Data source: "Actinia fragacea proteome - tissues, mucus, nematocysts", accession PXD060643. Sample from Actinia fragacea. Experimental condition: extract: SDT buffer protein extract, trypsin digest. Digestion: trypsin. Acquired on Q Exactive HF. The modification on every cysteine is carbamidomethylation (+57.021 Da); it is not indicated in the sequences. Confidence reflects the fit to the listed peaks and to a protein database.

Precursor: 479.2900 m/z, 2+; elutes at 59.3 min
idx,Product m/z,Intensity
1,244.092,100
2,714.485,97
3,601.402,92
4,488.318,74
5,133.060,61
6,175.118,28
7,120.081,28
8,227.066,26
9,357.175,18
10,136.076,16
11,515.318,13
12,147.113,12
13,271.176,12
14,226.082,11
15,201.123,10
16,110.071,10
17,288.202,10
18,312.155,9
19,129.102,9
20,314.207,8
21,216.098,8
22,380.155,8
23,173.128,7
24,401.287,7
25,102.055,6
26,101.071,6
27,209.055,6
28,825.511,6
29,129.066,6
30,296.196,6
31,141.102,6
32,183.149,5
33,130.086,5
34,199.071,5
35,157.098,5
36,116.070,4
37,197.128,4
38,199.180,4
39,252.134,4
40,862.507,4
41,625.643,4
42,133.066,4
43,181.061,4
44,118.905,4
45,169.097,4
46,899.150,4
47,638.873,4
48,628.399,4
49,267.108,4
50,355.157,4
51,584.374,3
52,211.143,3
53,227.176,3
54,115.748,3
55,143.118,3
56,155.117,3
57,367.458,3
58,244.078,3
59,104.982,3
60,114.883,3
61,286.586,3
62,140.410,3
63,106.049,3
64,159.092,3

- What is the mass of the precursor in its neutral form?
  First m/z − 1.00728, then × 2: 956.565 Da.

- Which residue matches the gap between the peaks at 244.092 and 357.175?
  Peak-to-peak difference 113.083; matches leucine or isoleucine (L/I), residue mass 113.084.

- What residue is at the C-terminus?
  R (arginine).

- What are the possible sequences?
  DQLLSILR
Match confidence: 0.99
Other possibilities: none

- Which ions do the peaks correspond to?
  Q immonium	101.071
int LS-CO	173.128
y1	175.118
int LL-CO	199.180
int LS	201.123
a2	216.098
b2-H2O	226.082
b2-NH3	227.066
int LL	227.176
b2	244.092
y2-NH3	271.176
y2	288.202
int LLS-H2O	296.196
int LLS	314.207
b3	357.175
y3	401.287
y4	488.318
y5-NH3	584.374
y5	601.402
y6	714.485
y7-NH3	825.511

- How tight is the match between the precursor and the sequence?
  From the calculated m/z, 479.2900, an error of 0.0 ppm follows.

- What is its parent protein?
  Protein mono-ADP-ribosyltransferase PARP12-like (LOC116300153, A0A6P8I9U6, Actinia tenebrosa), residues 229 to 236.

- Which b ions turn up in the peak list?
  b2 and b3.